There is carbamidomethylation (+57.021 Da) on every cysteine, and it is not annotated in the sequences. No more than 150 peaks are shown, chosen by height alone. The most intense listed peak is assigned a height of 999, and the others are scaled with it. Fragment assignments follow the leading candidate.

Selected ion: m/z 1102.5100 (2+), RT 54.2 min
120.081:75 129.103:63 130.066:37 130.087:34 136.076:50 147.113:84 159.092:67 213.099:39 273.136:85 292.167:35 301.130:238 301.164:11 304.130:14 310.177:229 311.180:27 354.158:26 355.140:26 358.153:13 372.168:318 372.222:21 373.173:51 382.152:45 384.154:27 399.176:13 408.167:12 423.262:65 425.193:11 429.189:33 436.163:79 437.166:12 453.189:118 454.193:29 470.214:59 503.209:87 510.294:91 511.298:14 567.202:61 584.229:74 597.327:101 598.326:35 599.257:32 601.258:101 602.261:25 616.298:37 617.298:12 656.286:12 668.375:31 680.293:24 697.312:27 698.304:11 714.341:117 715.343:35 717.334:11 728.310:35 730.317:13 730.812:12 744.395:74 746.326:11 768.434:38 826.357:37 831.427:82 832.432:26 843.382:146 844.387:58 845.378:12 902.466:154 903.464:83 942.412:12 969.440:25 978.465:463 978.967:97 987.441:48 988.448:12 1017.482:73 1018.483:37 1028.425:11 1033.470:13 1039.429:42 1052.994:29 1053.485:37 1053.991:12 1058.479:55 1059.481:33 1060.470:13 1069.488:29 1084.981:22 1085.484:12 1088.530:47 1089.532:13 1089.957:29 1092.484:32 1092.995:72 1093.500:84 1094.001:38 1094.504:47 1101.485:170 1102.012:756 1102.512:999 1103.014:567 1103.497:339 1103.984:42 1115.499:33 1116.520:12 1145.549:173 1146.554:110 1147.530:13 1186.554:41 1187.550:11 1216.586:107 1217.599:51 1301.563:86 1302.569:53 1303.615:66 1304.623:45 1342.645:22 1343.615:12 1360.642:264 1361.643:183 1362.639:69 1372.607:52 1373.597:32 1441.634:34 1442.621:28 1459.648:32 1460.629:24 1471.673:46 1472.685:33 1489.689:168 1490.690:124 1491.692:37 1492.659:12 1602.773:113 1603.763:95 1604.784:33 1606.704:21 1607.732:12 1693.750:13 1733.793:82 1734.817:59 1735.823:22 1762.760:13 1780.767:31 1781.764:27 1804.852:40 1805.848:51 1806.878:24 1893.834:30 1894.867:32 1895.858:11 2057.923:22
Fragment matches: 147.113 = y1, 310.177 = y2, 423.262 = y3, 510.294 = y4, 597.327 = y5, 744.395 = y6, 831.427 = y7, 902.466 = y8, 1017.482 = y9, 1088.530 = y10, 1145.549 = y11, 1216.586 = y12, 1303.615 = y13, 1360.642 = y14, 1489.689 = y15, 1602.773 = y16, 1804.852 = y18, 1052.994 = y20²⁺, 1460.629 = b15, 129.103 = y1-H2O, 130.087 = y1-NH3, 292.167 = y2-H2O, 1342.645 = y14-H2O, 1343.615 = y14-NH3, 1471.673 = y15-H2O, 382.152 = b3-H2O, 453.189 = b4-H2O, 584.229 = b5-H2O, 697.312 = b6-H2O, 698.304 = b6-NH3, 826.357 = b7-H2O, 372.168 = a3, 1102.512 = prec²⁺, 273.136 = internal-NW-CO, 301.130 = internal-NW, 503.209 = internal-NWAM, 120.081 = imm. F, 136.076 = imm. Y, 159.092 = imm. W, 311.180 = y2 isotope, 373.173 = a3 isotope, 454.193 = b4-H2O isotope, 511.298 = y4 isotope, 598.326 = y5 isotope, 832.432 = y7 isotope, 903.464 = y8 isotope, 1018.483 = y9 isotope, 1089.532 = y10 isotope, 1103.014 = prec²⁺ isotope, 1146.554 = y11 isotope, 1217.599 = y12 isotope, 1304.623 = y13 isotope, 1361.643 = y14 isotope, 1362.639 = y14 2nd isotope, 1472.685 = y15-H2O isotope, 1490.690 = y15 isotope, 1491.692 = y15 2nd isotope, 1603.763 = y16 isotope, 1805.848 = y18 isotope
Likeliest peptide: [+42.0106]-GNWAMLEGSAGADASFSSLYK (prob. 99%)
Theoretical neutral mass: 2202.9892 Da
Precursor error: +7.4 ppm
Intensity explained: 57%
Protein's organism: Homo sapiens
Neutral mass: 2203.005 Da
Residues whose order the peaks leave open: N2-W3, A4-M5

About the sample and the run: The sample was taken from Homo sapiens. Digested with trypsin. Precursor fragmentation: HCD.